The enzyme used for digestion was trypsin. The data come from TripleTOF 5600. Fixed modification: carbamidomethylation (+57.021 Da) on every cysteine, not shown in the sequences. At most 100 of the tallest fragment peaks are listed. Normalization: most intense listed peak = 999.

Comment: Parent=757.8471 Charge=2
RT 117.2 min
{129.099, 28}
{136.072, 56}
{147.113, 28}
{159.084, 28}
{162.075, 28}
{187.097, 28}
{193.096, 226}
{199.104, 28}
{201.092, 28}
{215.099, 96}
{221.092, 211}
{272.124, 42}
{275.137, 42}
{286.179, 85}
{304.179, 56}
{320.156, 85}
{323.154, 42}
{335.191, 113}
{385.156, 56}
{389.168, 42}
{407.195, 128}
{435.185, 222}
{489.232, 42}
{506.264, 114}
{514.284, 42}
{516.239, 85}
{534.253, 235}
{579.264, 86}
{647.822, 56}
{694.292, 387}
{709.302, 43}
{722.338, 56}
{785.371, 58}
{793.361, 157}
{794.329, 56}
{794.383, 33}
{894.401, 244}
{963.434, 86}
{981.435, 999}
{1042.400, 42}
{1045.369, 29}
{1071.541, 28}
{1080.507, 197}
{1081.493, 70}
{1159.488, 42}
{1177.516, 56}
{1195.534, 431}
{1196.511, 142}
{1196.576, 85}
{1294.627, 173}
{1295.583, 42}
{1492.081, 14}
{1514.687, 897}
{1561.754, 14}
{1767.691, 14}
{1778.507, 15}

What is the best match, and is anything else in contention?
GYVDVSTVDDETSK
Estimated probability: 99%

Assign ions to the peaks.
y1 147.113, y3 335.191, y5 579.264, y6 694.292, y7 793.361, y8 894.401, y9 981.435, y10 1080.507, y11 1195.534, b2 221.092, b3 320.156, b4 435.185, b5 534.253, b7 722.338, y9-H2O 963.434, y11-H2O 1177.516, b5-H2O 516.239, a2 193.096, a4 407.195, a5 506.264, parent 1514.687

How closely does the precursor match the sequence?
Theoretical m/z 757.8465; mass error +0.8 ppm.

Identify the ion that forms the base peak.
What appears at m/z 981.435 is y9, namely the last 9 residues (STVDDETSK), charge 1+.

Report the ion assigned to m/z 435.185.
mz=435.185; ion=b4; description=the first 4 residues (GYVD), charge 1+

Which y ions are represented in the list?
y1, y3, y5, y6, y7, y8, y9, y10 and y11.